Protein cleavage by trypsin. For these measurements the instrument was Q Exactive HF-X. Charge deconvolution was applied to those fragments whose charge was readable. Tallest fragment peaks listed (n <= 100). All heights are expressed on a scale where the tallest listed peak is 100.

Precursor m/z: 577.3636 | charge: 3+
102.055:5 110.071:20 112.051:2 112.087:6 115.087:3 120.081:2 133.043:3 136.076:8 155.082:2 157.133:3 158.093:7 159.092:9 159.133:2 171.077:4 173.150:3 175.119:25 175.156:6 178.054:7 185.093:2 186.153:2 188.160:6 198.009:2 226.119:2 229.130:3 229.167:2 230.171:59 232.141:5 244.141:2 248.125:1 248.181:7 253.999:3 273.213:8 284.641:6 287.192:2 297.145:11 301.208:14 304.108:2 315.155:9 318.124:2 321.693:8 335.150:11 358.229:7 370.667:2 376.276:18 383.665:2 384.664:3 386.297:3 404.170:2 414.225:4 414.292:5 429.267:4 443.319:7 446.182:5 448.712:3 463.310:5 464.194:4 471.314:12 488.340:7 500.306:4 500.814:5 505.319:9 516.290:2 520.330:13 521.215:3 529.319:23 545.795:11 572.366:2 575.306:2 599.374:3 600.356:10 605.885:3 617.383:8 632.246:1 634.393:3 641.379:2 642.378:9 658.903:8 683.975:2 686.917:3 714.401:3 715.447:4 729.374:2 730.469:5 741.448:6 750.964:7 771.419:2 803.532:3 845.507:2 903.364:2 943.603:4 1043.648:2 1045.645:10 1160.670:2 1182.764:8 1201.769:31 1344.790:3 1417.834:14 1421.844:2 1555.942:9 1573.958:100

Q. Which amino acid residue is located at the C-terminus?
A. Lysine, written K.

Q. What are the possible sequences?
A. [TMT6plex]-AIDGK[TMT6plex]GPIGSK[TMT6plex] (prob. 95%); or [TMT6plex]-AIDGK[TMT6plex]GIPGSK[TMT6plex] (prob. 5%)

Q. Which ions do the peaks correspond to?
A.
m/z 230.171: whole tag
m/z 273.213: a1
m/z 301.208: b1
m/z 376.276: y1
m/z 386.297: a2
m/z 414.292: b2
m/z 463.310: y2
m/z 500.814: b6²⁺
m/z 520.330: y3
m/z 529.319: b3
m/z 605.885: b8²⁺
m/z 634.393: b9²⁺
m/z 658.903: y9²⁺
m/z 715.447: y10²⁺
m/z 730.469: y5
m/z 943.603: b5
m/z 1201.769: y8

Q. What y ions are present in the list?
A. y1, y2, y3, y5, y8, y9 and y10.

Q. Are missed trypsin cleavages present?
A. n = 1; after K5.

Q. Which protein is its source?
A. ATP synthase F(1) complex subunit alpha, mitochondrial (ATP5F1A, P25705), residues 157 to 167.